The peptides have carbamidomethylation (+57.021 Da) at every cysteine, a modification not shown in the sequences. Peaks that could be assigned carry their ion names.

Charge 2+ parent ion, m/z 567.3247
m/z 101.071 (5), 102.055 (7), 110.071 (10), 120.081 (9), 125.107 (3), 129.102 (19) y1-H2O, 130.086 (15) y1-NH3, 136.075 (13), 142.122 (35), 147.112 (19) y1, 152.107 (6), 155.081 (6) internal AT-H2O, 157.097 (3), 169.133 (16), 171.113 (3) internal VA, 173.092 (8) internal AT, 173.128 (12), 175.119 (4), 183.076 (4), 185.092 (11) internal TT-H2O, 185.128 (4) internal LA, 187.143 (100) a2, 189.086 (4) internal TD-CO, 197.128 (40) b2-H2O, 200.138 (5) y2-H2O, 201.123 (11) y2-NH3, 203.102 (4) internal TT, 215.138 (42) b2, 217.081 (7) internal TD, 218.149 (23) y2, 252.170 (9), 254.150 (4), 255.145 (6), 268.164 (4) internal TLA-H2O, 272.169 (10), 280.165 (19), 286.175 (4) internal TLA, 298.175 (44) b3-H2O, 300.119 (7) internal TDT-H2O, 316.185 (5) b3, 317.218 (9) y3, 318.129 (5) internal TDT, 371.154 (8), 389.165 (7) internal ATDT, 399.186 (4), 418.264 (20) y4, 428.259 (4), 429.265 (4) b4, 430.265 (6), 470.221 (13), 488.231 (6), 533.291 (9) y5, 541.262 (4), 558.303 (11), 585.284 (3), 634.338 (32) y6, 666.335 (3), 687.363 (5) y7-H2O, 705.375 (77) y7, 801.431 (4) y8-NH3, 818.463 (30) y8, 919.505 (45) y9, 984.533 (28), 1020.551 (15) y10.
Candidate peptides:
* ITTLATDTVAK (confidence 0.99)
Formula: C49H88N12O18 | Monoisotopic mass: 1132.6340 Da | Explained intensity: 71% | Measured neutral mass: 1132.635 Da | Order taken from the database: none

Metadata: Enzyme: trypsin. These spectra were measured on Q Exactive. Fragments with a clear isotope pattern were recalculated as singly charged ions.